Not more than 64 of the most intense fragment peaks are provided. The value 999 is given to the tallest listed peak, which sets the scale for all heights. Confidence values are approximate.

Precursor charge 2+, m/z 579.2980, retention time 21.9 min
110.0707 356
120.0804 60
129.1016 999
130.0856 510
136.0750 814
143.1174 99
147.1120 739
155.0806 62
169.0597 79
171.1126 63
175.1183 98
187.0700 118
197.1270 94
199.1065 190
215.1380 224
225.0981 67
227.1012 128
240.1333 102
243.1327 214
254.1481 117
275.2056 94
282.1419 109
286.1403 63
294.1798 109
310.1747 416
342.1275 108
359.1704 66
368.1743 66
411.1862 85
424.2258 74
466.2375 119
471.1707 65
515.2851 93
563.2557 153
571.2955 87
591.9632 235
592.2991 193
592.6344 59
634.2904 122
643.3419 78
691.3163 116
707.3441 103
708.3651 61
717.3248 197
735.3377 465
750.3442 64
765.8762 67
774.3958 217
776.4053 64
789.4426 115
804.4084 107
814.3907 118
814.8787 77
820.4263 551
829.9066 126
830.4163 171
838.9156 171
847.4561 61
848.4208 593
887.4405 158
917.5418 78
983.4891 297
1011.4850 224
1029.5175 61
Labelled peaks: y1 147.11; y2 310.17; b4 563.26; b5 634.29; b6 735.34; b6^2 368.17; b7 848.42; b8 1011.49; y1-H2O 129.10; y1-NH3 130.09; b6-H2O 717.32; b6-H2O^2 359.17; b7-H2O 830.42; a6 707.34; a7 820.43; a8 983.49; int(TL-H2O) 197.13; int(TL) 215.14; Imm-Y 136.08
Match: RYNEATLYK
Conf.: very strong
Molecular formula: C52H80N14O16; Calculated monoisotopic mass: 1156.5877 Da; Precursor error: -5.4 ppm; Intensity explained: 58%; From protein: tRNA endonuclease ANKZF1 (ANKZF1, Q9H8Y5); Position in protein: 265-273; Organism: Homo sapiens; Order not fixed by the main ion series: R1-E4

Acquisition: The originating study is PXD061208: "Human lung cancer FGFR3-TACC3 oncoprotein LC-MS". The sample was obtained from Homo sapiens. Recorded for this sample: strain: A549; material: cell lysate immunoprecipitate; genotype: FGFR3 overexpression; extract: anti-FLAG immunoprecipitation. The digestion used trypsin. Setup: Orbitrap Exploris 480, HCD.